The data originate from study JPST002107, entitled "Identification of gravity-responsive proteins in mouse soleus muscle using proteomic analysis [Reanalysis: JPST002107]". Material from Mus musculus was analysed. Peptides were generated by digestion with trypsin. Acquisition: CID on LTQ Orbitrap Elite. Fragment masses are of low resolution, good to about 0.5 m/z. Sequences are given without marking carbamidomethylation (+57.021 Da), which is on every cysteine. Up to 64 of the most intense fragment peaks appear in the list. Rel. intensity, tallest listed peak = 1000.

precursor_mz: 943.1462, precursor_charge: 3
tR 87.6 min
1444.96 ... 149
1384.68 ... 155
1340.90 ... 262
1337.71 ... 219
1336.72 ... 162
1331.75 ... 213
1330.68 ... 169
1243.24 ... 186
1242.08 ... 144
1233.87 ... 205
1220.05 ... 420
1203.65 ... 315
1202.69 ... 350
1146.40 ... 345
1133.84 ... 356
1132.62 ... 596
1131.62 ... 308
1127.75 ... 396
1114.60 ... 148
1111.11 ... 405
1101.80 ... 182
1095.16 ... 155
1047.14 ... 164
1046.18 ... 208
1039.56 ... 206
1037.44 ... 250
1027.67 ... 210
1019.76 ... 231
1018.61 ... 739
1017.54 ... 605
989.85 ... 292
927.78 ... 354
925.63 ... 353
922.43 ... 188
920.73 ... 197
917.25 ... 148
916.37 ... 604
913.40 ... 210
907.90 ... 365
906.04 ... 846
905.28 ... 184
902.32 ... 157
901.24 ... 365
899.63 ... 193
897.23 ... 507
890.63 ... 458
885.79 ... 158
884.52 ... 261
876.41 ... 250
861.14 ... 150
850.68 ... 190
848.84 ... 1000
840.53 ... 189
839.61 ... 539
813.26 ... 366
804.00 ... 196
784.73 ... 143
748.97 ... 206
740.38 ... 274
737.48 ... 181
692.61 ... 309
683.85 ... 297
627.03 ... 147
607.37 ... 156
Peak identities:
b16^2	848.84
b17^2	906.04
y10	1017.54
b23^2	1220.05
b21^2	1111.11
b15^2	813.26
y17^2	901.24
y12	1202.69
b22^2	1146.40
y12+i	1203.65
b13^2	692.61
y11	1131.62
b13-18^2	683.85
b10	1027.67
y9	920.73
y13	1330.68
y6	607.37
b13	1384.68
y11-17 or a11	1114.60
y24^2	1242.08
Proposed peptides:
1. DQTPGKGTLEDQ[Deamidated]IIQANPALEAFGNAK 0.40
2. DQTPGKGTLEDQIIQ[Deamidated]ANPALEAFGNAK 0.25
3. DQTPGKGTLEDQIIQAN[Deamidated]PALEAFGNAK 0.15
4. DQ[Deamidated]TPGKGTLEDQIIQANPALEAFGNAK 0.10
These differ only in where the modification sits.
From protein: Myosin-7 (Myh7, Q91Z83)
Species: Mus musculus
Measured neutral mass: 2826.417 Da